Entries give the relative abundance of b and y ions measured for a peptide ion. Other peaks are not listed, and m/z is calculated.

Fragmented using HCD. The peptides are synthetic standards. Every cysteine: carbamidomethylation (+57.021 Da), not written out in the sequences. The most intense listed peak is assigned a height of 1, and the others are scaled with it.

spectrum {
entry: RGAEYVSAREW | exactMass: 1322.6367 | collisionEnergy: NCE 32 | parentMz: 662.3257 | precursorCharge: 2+
mass,INTENSITY,label
495.759,1.000,b9++
560.281,0.810,b10++
676.341,0.640,b6+
561.278,0.510,y4+
414.210,0.440,b4+
1167.543,0.410,y10+
648.310,0.400,y5+
910.442,0.390,y7+
834.410,0.370,b8+
205.097,0.320,y1+
763.373,0.320,b7+
577.273,0.200,b5+
747.378,0.200,y6+
490.241,0.160,y3+
1039.484,0.090,y8+
285.167,0.060,b3+
334.140,0.060,y2+
}

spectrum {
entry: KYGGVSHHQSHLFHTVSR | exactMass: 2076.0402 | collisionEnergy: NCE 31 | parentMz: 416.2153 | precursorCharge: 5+
mass,INTENSITY,label
136.074,1.000,Imm-Y
462.267,0.430,y4+
262.151,0.360,y2+
361.219,0.290,y3+
599.326,0.260,y5+
746.394,0.200,y6+
300.167,0.170,y5++
595.968,0.160,y16+++
175.119,0.150,y1+
674.847,0.150,y11++
524.931,0.090,y13+++
666.334,0.090,b12++
859.478,0.080,y7+
373.701,0.070,y6++
729.368,0.070,b7+
406.208,0.060,b4+
444.558,0.060,b12+++
495.920,0.060,y12+++
498.772,0.060,y8++
542.288,0.060,y9++
430.243,0.050,y7++
576.961,0.050,y15+++
606.318,0.050,y10++
349.187,0.040,b3+
609.792,0.040,b11++
1083.569,0.040,y9+
505.277,0.030,b5+
786.893,0.030,y13++
231.637,0.020,y4++
292.166,0.020,b2+
332.167,0.020,b9+++
433.717,0.020,b8++
497.746,0.020,b9++
541.262,0.020,b10++
557.954,0.020,y14+++
743.377,0.020,y12++
996.537,0.020,y8+
739.868,0.010,b13++
1211.628,0.010,y10+
}

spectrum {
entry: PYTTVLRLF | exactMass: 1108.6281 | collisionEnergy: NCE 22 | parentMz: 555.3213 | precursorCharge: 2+
mass,INTENSITY,label
849.519,1.000,y7+
261.123,0.580,b2+
548.355,0.350,y4+
748.472,0.300,y6+
362.171,0.250,b3+
472.782,0.240,b8++
1012.583,0.180,y8+
647.424,0.160,y5+
562.287,0.130,b5+
416.240,0.100,b7++
435.271,0.100,y3+
463.219,0.070,b4+
279.170,0.060,y2+
831.472,0.060,b7+
166.086,0.040,y1+
675.371,0.040,b6+
944.556,0.030,b8+
506.795,0.020,y8++
}

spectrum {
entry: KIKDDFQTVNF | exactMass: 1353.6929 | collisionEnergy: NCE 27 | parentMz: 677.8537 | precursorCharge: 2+
mass,INTENSITY,label
1075.578,1.000,b9+
280.129,0.852,y2+
166.086,0.757,y1+
557.264,0.500,y9++
595.314,0.473,b10++
875.462,0.351,b7+
976.510,0.297,b8+
480.245,0.243,y4+
488.759,0.216,b8++
538.293,0.189,b9++
747.404,0.149,b6+
1113.521,0.122,y9+
600.335,0.108,b5+
242.186,0.095,b2+
379.198,0.081,y3+
370.281,0.054,b3+
485.308,0.054,b4+
438.235,0.027,b7++
608.304,0.027,y5+
}

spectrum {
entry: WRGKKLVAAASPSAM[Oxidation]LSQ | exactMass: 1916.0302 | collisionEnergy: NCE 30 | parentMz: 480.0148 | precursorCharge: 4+
mass,INTENSITY,label
584.851,1.000,b11++
147.076,0.850,y1+
541.335,0.730,b10++
712.412,0.550,b14++
505.817,0.380,b9++
234.108,0.290,y2+
470.298,0.220,b8++
785.930,0.220,b15++
676.893,0.170,b13++
434.779,0.160,b7++
749.350,0.100,y7+
390.237,0.070,b11+++
524.289,0.070,b15+++
385.245,0.060,b6++
328.703,0.050,b5++
343.188,0.050,b2+
528.304,0.050,b4+
347.193,0.040,y3+
633.378,0.040,b12++
475.277,0.030,b14+++
494.228,0.030,y4+
590.994,0.030,b17+++
656.399,0.030,b5+
769.483,0.030,b6+
868.552,0.030,b7+
939.589,0.030,b8+
337.547,0.020,b9+++
361.226,0.020,b10+++
422.587,0.020,b12+++
565.265,0.020,y5+
1168.695,0.020,b11+
451.598,0.010,b13+++
}

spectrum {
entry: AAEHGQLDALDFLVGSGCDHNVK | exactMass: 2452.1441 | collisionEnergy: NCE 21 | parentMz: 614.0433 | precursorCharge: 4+
mass,INTENSITY,label
724.335,1.000,y13++
536.746,0.540,y10++
666.822,0.460,y12++
487.211,0.390,y9++
593.288,0.380,y11++
893.411,0.330,b9+
561.265,0.260,b11++
780.877,0.260,y14++
447.209,0.240,b9++
411.691,0.210,b8++
816.396,0.190,y15++
873.909,0.150,y16++
634.799,0.140,b12++
822.374,0.110,b8+
503.751,0.100,b10++
1121.522,0.100,b11+
520.921,0.090,y14+++
691.341,0.090,b13++
973.416,0.080,y9+
444.884,0.070,y12+++
594.263,0.060,b6+
707.347,0.060,b7+
544.600,0.050,y15+++
1006.495,0.050,b10+
354.177,0.040,b7++
458.701,0.040,y8++
740.875,0.040,b14++
771.031,0.040,y21+++
1268.591,0.040,b12+
415.185,0.030,y7++
483.226,0.020,y13+++
930.451,0.020,y17++
1072.484,0.020,y10+
360.224,0.010,y3+
794.710,0.010,y22+++
829.362,0.010,y7+
}

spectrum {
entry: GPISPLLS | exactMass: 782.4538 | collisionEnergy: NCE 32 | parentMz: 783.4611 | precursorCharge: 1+
mass,INTENSITY,label
429.271,1.000,y4+
565.334,0.730,b6+
678.419,0.480,b7+
355.198,0.340,b4+
516.303,0.270,y5+
219.134,0.190,y2+
155.081,0.160,b2+
268.166,0.160,b3+
452.250,0.100,b5+
332.218,0.040,y3+
}

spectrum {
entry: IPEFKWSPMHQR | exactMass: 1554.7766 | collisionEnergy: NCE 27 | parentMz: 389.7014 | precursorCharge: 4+
mass,INTENSITY,label
481.571,1.000,y11+++
668.330,0.300,y5+
334.668,0.240,y5++
440.236,0.240,y3+
608.806,0.210,y9++
755.362,0.150,y6+
941.441,0.150,y7+
673.327,0.140,y10++
378.185,0.100,y6++
535.272,0.100,y8++
571.277,0.100,y4+
303.178,0.080,y2+
471.224,0.070,y7++
175.119,0.060,y1+
220.622,0.060,y3++
406.206,0.040,y9+++
449.221,0.020,y10+++
286.142,0.010,y4++
}

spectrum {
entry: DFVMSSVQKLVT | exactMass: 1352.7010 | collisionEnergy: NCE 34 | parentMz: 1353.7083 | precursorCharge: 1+
mass,INTENSITY,label
362.171,1.000,b3+
1135.582,0.530,b10+
263.103,0.390,b2+
493.212,0.370,b4+
1234.650,0.210,b11+
460.313,0.200,y4+
580.244,0.190,b5+
588.372,0.110,y5+
667.276,0.110,b6+
766.344,0.070,b7+
894.403,0.070,b8+
1022.498,0.030,b9+
687.440,0.020,y6+
861.504,0.020,y8+
992.544,0.020,y9+
}

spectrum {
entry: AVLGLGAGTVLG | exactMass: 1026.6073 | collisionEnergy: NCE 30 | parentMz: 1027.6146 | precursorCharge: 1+
mass,INTENSITY,label
341.218,1.000,b4+
582.361,0.612,b7+
511.324,0.507,b6+
454.302,0.478,b5+
740.430,0.418,b9+
639.382,0.299,b8+
284.197,0.254,b3+
171.113,0.194,b2+
839.499,0.194,b10+
574.320,0.164,y7+
189.123,0.090,y2+
288.192,0.060,y3+
687.404,0.060,y8+
744.425,0.060,y9+
517.298,0.045,y6+
857.509,0.045,y10+
952.583,0.045,b11+
}

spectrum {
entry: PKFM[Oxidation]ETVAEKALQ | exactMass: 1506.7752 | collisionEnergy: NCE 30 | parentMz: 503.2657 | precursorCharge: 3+
mass,INTENSITY,label
659.372,1.000,y6+
147.076,0.760,y1+
589.300,0.550,b10++
681.360,0.380,b12++
588.335,0.300,y5+
750.349,0.250,b6+
375.678,0.230,b6++
459.293,0.190,y4+
758.441,0.190,y7+
624.818,0.110,b11++
330.190,0.100,y6++
226.155,0.090,b2+
849.417,0.090,b7+
649.301,0.070,b5+
260.160,0.060,y2+
425.212,0.040,b7++
325.154,0.030,b5++
331.198,0.030,y3+
373.223,0.030,b3+
520.259,0.030,b4+
705.869,0.030,y12++
859.488,0.030,y8+
920.455,0.030,b8+
460.731,0.020,b8++
494.769,0.020,y9++
1049.497,0.020,b9+
988.531,0.010,y9+
}

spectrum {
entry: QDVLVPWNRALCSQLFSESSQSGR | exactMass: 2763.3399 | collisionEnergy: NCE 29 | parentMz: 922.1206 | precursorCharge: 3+
mass,INTENSITY,label
1105.524,1.000,y19++
343.161,0.500,b3+
456.245,0.262,b4+
1097.522,0.262,y10+
244.093,0.238,b2+
984.438,0.167,y9+
837.370,0.143,y8+
1211.600,0.119,y21++
175.119,0.095,y1+
555.314,0.095,b5+
534.263,0.071,y5+
621.295,0.071,y6+
750.338,0.048,y7+
890.962,0.048,b15++
1056.998,0.024,y18++
}

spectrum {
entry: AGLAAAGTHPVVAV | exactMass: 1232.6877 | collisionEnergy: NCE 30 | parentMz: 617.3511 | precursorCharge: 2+
mass,INTENSITY,label
242.150,1.000,b3+
313.187,0.570,b4+
189.123,0.510,y2+
921.515,0.440,y10+
384.224,0.380,b5+
850.478,0.380,y9+
779.441,0.280,y8+
992.552,0.270,y11+
484.313,0.240,y5+
118.086,0.190,y1+
1045.579,0.170,b12+
455.261,0.150,b6+
946.510,0.120,b11+
750.389,0.090,b9+
288.192,0.080,y3+
473.759,0.060,b11++
523.293,0.060,b12++
1116.616,0.060,b13+
621.372,0.050,y6+
722.420,0.050,y7+
129.066,0.030,b2+
512.283,0.020,b7+
558.812,0.020,b13++
847.442,0.020,b10+
1105.636,0.010,y12+
}